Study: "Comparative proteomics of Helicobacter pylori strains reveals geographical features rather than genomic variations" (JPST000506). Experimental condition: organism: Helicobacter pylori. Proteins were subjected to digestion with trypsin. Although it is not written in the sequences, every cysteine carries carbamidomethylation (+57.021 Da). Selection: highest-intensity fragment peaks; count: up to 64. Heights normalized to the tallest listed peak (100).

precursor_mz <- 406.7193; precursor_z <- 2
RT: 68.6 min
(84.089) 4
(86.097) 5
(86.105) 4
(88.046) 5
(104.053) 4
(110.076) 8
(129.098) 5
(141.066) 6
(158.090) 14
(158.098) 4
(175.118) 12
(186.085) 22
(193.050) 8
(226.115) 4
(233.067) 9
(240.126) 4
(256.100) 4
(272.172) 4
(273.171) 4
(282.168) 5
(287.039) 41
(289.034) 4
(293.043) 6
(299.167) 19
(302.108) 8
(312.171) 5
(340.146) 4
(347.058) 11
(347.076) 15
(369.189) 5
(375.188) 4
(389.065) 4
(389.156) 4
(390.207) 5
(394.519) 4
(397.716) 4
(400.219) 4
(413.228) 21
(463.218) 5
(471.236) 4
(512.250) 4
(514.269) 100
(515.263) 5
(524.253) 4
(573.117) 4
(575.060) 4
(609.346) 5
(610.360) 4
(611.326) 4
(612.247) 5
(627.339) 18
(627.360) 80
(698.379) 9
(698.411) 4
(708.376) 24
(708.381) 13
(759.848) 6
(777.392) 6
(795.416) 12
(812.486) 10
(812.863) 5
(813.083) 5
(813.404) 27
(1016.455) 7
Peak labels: 175.118: y1, 312.171: y2, 413.228: y3, 514.269: y4, 627.360: y5, 698.379: y6, 186.085: b2, 299.167: b3, 400.219: b4, 609.346: y5-H2O, 158.090: a2, 397.716: p-H2O++, 86.097: imm(L/I)
Proposed sequence: NALTTHR (high)
Modifications: none
Molecular formula: C33H57N13O11
Calculated mass: 811.4300 Da
Precursor mass error: -7.4 ppm
Precursor neutral mass: 811.424 Da
Residues the ladder does not order: none